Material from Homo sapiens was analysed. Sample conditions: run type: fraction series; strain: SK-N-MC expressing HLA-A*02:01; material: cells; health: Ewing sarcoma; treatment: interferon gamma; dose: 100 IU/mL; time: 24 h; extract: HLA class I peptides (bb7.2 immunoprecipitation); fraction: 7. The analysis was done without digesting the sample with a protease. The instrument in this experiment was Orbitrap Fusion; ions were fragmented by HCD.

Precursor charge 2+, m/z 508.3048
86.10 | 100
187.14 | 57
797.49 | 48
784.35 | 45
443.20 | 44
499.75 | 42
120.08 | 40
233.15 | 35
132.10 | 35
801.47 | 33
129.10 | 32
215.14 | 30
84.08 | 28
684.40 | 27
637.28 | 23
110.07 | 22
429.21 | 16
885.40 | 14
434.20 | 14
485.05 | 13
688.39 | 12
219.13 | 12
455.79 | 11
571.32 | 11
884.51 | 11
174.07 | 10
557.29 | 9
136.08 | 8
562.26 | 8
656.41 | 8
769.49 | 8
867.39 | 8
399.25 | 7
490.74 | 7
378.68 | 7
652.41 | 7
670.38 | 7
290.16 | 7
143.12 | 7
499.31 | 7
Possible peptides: {"TILTEKPTI": "about even, 55%", "TLLDAKELL": "less likely, 10%"}
More than one sequence is compatible with the scan.
Annotated peaks, taking the likeliest candidate: 84.08: immonium K-NH3, 86.10: immonium L/I, 132.10: y1, 187.14: a2, 215.14: b2, 233.15: y2, 670.38: y6-H2O, 688.39: y6, 801.47: y7, 884.51: b8